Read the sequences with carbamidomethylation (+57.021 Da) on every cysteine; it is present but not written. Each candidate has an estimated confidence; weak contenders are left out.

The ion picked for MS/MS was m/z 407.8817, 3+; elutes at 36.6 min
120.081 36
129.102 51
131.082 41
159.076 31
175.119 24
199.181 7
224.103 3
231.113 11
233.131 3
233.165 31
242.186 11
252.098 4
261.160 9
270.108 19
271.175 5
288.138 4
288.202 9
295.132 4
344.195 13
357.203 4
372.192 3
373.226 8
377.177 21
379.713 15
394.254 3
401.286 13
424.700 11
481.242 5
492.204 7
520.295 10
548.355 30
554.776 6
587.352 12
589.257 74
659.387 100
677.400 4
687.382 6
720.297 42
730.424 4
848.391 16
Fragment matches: 120.081 [imm(F)] | 175.119 [y1] | 233.165 [a2] | 242.186 [int. LK] | 261.160 [b2] | 295.132 [y5++] | 357.203 [b6-NH3++] | 373.226 [int. LKM] | 377.177 [y3] | 424.700 [y7++] | 481.242 [y8++] | 492.204 [y4] | 520.295 [int. FLKM] | 554.776 [y9++] | 589.257 [y5] | 720.297 [y6] | 730.424 [b6] | 848.391 [y7]
First choice: IFLKMPDSDR
Chance of being right: 99%
Mods: none | Formula: C54H88N14O16S | Mass error: +0.8 ppm

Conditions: Origin (species): Homo sapiens. Enzyme used for proteolysis: trypsin. Fragmentation type: HCD.